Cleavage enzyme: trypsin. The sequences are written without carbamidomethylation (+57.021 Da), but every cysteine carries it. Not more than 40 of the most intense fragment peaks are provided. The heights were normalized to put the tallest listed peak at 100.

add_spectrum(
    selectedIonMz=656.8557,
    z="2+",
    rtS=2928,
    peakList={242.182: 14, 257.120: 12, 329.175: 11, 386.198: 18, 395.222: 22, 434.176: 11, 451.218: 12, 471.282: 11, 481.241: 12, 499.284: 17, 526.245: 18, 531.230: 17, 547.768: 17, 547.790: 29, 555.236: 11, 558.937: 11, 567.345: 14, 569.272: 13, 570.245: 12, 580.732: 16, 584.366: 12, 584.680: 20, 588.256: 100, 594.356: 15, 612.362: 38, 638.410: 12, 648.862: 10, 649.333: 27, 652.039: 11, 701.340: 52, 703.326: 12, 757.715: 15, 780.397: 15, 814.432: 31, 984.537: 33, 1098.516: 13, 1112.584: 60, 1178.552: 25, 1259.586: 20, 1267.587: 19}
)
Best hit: SIQGLILGPDGDK - 0.99
Mods: none
Elemental formula: C57H97N15O20
Error: -5.0 ppm
Intensity explained: 53%
Bond coverage: 8 of 12
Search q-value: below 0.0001
Precursor neutral mass: 1311.697 Da
Annotation: 434.176 y4; 531.230 y5; 588.256 y6; 701.340 y7; 814.432 y8; 984.537 y10; 1112.584 y11; 329.175 b3; 386.198 b4; 499.284 b5; 612.362 b6; 570.245 y6-H2O; 547.790 y11-H2O++; 594.356 b6-H2O